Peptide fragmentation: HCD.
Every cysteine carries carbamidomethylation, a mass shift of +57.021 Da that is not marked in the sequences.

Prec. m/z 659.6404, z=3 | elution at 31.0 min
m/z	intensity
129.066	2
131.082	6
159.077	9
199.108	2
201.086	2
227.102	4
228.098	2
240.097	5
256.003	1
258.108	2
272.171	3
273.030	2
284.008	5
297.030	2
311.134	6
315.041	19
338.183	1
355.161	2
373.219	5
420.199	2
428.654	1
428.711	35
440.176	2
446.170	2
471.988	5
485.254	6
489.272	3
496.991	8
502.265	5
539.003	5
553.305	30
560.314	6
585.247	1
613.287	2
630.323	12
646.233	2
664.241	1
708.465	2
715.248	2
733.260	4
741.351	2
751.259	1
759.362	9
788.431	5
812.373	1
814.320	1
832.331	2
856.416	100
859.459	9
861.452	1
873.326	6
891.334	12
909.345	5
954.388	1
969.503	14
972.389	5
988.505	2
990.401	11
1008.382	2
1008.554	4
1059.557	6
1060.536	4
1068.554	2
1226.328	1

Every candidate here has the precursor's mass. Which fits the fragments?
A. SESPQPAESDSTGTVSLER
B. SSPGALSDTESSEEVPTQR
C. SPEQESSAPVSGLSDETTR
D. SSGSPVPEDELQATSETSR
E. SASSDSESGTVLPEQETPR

Answer: E (SASSDSESGTVLPEQETPR). How many b and y ions match? 0 for A, 0 for B, 0 for C, 1 for D and 12 for E.

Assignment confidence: 0.99
What each peak is: 131.082 a2, 159.077 b2, 199.108 int TP, 227.102 int PE, 228.098 b3-H2O, 240.097 int EQ-H2O, 258.108 int EQ, 272.171 y2, 355.161 int PEQ, 373.219 y3, 420.199 y7-NH3^2, 428.711 y7^2, 485.254 y8^2, 502.265 y4, 613.287 y5-NH3, 630.323 y5, 646.233 b7-H2O, 664.241 b7, 733.260 b8-H2O, 741.351 y6-H2O, 759.362 y6, 856.416 y7, 891.334 b10-H2O, 909.345 b10, 969.503 y8, 990.401 b11-H2O